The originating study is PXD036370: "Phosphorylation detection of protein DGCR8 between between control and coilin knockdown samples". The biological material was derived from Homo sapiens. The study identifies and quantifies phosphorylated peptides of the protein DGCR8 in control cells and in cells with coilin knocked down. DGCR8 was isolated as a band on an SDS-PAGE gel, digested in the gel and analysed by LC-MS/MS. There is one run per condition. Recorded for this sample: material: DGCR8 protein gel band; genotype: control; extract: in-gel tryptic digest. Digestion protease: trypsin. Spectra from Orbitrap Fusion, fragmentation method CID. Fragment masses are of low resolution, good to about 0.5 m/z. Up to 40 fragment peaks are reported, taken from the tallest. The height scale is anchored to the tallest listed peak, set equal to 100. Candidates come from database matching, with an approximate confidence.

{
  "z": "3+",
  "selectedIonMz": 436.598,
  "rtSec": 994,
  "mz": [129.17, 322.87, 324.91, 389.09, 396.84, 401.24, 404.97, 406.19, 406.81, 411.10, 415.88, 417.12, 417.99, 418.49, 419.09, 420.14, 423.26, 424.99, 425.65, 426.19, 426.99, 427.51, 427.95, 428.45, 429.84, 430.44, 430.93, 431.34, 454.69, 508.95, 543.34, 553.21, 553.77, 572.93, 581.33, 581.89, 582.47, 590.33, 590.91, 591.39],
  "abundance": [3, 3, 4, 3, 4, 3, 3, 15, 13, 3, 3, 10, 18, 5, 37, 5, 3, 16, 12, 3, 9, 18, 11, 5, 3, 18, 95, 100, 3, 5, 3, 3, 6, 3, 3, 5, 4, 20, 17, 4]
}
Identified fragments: no ion series assigned
Rank 1: no confident match
Measured neutral mass: 1306.772 Da